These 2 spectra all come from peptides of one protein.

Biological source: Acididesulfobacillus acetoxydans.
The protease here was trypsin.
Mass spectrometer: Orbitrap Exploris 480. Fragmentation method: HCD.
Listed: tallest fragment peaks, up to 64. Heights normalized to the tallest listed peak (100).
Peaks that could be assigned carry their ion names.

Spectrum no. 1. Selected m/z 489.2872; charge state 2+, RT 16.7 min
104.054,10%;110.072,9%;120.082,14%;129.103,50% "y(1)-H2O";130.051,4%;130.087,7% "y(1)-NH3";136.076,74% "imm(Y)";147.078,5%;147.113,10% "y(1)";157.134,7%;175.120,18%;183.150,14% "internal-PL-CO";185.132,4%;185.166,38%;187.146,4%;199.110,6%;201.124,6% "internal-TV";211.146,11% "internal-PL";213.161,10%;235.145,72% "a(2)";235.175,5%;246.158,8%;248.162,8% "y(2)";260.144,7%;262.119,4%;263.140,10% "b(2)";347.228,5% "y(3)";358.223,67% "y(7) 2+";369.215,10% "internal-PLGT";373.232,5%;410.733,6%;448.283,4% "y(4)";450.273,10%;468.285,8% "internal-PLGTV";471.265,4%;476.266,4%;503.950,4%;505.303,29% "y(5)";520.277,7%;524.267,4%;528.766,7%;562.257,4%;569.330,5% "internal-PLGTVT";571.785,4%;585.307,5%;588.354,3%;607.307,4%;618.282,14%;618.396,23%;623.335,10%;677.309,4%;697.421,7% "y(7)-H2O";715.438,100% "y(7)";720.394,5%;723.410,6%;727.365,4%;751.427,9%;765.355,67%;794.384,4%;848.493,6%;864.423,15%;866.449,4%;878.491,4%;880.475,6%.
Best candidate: VYPLGTVTK
How sure: 99%

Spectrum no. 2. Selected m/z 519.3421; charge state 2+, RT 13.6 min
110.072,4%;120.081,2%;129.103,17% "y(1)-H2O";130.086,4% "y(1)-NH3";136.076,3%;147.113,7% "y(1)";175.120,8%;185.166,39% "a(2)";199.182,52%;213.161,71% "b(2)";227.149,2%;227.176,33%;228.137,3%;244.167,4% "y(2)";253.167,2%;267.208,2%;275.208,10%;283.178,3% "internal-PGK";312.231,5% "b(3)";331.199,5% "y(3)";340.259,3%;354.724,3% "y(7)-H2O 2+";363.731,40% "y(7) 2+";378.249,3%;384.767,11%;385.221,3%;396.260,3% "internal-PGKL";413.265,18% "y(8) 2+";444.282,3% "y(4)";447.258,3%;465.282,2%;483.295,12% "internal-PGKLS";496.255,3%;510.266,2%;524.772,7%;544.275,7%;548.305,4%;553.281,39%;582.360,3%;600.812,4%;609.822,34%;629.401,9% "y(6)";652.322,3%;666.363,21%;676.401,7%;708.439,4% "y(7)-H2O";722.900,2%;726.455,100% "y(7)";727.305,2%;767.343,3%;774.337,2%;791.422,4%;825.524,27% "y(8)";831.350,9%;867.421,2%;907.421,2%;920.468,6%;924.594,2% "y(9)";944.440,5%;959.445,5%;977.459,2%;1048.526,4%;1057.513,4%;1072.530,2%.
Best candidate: LVVPGKLSPK
How sure: 99%
Apparently also in the isolation window: LLIIGGAEDKTGDKK [z=3] - 227.176 = b(2); 275.208 = y(2); 340.259 = b(3); 447.258 = y(4); 548.305 = y(5); 676.401 = y(6); 920.468 = y(8); 1048.526 = y(10)

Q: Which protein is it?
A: Dihydroorotase (pyrC, A0A8S0W549).

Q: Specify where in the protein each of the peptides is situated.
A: VYPLGTVTK (127-135), LVVPGKLSPK (346-355).

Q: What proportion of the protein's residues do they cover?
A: 19 of 444 residues, which is 4%.